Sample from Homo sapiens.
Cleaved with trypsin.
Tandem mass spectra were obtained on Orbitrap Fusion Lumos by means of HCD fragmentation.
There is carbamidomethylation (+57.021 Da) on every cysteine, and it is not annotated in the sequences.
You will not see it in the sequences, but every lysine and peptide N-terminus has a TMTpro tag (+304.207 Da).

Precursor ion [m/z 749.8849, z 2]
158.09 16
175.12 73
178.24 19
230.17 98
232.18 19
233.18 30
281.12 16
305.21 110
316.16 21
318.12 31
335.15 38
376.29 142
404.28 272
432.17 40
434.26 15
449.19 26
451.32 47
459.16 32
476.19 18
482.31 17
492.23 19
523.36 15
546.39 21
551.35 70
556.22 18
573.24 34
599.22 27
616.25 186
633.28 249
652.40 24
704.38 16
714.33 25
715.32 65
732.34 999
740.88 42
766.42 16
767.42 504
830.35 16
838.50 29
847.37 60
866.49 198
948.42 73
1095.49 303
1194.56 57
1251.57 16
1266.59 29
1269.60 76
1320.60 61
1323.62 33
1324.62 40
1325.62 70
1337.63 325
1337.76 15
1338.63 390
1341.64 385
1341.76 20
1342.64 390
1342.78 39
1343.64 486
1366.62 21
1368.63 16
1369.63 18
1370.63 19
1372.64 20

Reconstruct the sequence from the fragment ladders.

Given a precursor m/z of 749.8849 and a charge of 2+, the neutral mass equals 1497.755 Da.

For the y series, read from the C-terminus and start from water plus a proton (19.018):
y1 175.12: +156.10 = R
y2 335.15: +160.03 = C(+57.02)
y3 449.19: +114.04 = N
y5 633.28: +184.09 = perhaps P + S (order unknown)
y6 732.34: +99.06 = V
y7 847.37: +115.03 = D
y8 948.42: +101.05 = T
y9 1095.49: +147.07 = F
From the final y ion to the full peptide (MH+): 403.27 = V with the terminal +304.21

b ladder, read from the N-terminal end, beginning with a proton (1.007):
b1 404.28: +403.27 = V with the terminal +304.21
b2 551.35: +147.07 = F
b3 652.40: +101.05 = T
b4 767.42: +115.02 = D
b5 866.49: +99.07 = V

These singly charged ions give only part of the sequence: VFTDV[184.09]NCR.

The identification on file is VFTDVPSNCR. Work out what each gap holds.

- PS: calculated 184.085, observed 184.09
Total: 1497.757 Da calculated, 1497.755 Da from the precursor.

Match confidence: very high
Annotated peaks:
y1-NH3: 158.09
y1: 175.12
whole tag: 305.21
y2-NH3: 318.12
y2: 335.15
a1: 376.29
b1: 404.28
y3-NH3: 432.17
y3: 449.19
int(PSNC): 459.16
a2: 523.36
b2: 551.35
y5-NH3: 616.25
y5: 633.28
b3: 652.40
y6-H2O: 714.33
y6-NH3: 715.32
y6: 732.34
parent-H2O 2+: 740.88
b4: 767.42
y7-NH3: 830.35
a5: 838.50
y7: 847.37
b5: 866.49
y8: 948.42
y9: 1095.49